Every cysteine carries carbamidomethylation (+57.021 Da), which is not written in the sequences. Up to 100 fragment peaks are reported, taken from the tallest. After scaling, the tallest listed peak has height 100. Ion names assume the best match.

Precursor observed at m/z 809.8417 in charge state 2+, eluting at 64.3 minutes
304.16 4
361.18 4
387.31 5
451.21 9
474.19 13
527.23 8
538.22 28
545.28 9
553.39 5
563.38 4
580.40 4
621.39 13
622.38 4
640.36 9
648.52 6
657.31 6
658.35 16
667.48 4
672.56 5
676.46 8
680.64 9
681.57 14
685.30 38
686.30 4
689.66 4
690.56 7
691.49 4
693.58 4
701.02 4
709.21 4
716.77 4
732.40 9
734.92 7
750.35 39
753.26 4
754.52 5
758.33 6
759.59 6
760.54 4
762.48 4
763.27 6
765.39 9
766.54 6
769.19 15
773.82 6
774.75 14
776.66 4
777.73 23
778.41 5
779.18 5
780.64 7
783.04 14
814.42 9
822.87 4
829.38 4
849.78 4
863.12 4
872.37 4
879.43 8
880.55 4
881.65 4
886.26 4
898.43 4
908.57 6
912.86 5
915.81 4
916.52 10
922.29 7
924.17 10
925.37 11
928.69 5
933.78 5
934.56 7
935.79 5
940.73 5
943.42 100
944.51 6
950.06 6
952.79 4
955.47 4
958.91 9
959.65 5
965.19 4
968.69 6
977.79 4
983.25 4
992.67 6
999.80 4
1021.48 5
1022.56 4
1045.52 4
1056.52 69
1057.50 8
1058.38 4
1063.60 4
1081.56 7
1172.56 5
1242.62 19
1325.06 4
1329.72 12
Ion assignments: 943.42 = y7; 1056.52 = y8; 685.30 = y5; 538.22 = y4; 1242.62 = y9; 658.35 = b6-18; 1329.72 = y10; 925.37 = y7-18; 545.28 = b5-18; 814.42 = y6; 451.21 = y3; 676.46 = b6; 1057.50 = y8 M+1; 1081.56 = b9; 934.56 = b8; 944.51 = y7 M+1; 686.30 = y5 M+1; 563.38 = b5; 304.16 = y2
Candidate: SN[+0.9840]SSWLEEFSM[+15.9949]ER
Confidence: very likely, 95%
Chemical formula: C68H99N17O27S
Matched intensity: 41%
Bonds covered: 9 of 12
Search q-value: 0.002
Order not shown by the fragments: S1-S3, E12-R13

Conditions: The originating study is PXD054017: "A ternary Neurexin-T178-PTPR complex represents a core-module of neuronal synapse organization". Species in the dataset: Mus musculus and Rattus norvegicus. Recorded for this sample: material: brain membrane fraction; treatment: affinity purification with anti-CAC1E; method: Orbitrap Elite, CID top10. The peptides come from proteins digested with trypsin. Fragmentation used: CID. Expect fragment mass errors of up to 0.5 m/z.